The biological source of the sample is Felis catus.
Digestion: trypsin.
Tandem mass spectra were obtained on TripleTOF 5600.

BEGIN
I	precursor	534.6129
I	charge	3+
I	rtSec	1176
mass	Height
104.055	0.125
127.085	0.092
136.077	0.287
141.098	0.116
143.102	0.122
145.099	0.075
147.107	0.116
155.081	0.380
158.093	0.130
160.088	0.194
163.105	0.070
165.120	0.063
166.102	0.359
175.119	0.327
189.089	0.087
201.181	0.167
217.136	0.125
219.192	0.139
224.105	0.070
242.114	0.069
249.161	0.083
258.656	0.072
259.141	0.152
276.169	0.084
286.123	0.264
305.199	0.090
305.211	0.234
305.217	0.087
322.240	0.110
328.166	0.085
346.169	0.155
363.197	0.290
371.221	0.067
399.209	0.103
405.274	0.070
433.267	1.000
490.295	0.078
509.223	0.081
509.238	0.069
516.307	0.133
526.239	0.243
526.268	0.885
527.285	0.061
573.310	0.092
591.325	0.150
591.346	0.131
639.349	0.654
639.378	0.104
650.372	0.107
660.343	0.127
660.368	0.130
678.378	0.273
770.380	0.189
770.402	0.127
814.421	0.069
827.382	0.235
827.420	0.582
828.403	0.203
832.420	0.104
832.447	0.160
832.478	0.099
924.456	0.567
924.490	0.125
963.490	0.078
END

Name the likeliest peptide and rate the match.
[+304.2054]-QTGSPGMIYSTR, confident

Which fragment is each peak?
104.06 -> Imm-M, 136.08 -> Imm-Y, 155.08 -> internal-PG, 158.09 -> y1-NH3, 175.12 -> y1, 189.09 -> internal-ST, 224.11 -> internal-GSP-H2O, 242.11 -> internal-GSP, 259.14 -> y2-NH3, 276.17 -> y2, 286.12 -> internal-PGM, 305.21 -> intact tag, 346.17 -> y3-NH3, 363.20 -> y3, 399.21 -> internal-PGMI, 405.27 -> a1, 433.27 -> b1, 509.24 -> y4-NH3, 516.31 -> b2-H2O, 526.24 -> y10-NH3++, 526.27 -> y4, 591.35 -> b3, 639.35 -> y5, 660.37 -> b4-H2O, 678.38 -> b4, 770.38 -> y6, 814.42 -> b6-H2O, 827.42 -> y7, 832.45 -> b6, 924.46 -> y8, 963.49 -> b7

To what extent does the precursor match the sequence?
From the calculated m/z, 534.6135, an error of -1.1 ppm follows.

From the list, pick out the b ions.
b1, b3, b4, b6 and b7.

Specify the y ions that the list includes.
y1, y2, y3, y4, y5, y6, y7 and y8.

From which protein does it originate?
Voltage-gated potassium channel subunit beta-2 (KCNAB2, A0ABI8ABZ9), residues 17 to 28.